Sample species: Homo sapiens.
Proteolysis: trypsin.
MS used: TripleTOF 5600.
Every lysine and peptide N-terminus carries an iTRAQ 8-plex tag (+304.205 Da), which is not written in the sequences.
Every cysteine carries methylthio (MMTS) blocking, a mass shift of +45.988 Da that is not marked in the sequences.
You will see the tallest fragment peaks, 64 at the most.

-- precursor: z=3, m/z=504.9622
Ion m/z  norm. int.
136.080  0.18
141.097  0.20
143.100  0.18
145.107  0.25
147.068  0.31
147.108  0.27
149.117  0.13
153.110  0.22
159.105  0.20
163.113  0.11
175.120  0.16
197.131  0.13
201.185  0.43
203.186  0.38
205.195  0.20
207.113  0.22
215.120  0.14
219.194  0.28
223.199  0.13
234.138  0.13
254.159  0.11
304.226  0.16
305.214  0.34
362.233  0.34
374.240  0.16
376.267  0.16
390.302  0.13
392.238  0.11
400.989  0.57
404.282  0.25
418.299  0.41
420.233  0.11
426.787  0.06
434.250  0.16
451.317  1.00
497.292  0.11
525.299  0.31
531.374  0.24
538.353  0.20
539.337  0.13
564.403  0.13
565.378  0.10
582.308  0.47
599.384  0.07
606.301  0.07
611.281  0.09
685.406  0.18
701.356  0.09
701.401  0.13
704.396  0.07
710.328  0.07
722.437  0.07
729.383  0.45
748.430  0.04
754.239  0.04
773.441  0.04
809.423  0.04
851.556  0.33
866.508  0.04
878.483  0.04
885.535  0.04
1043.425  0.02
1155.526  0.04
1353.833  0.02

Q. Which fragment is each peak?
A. 362.23 = b(1), 451.32 = y(1), 525.30 = b(2), 582.31 = b(3), 685.41 = y(3), 729.38 = b(4)

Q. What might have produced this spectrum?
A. {"GYGFVSFK": 0.95}

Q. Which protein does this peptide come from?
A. RNA-binding protein 42 (RBM42, Q9BTD8), residues 423 to 430.

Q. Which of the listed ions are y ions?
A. y1 and y3.

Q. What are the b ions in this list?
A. b1, b2, b3 and b4.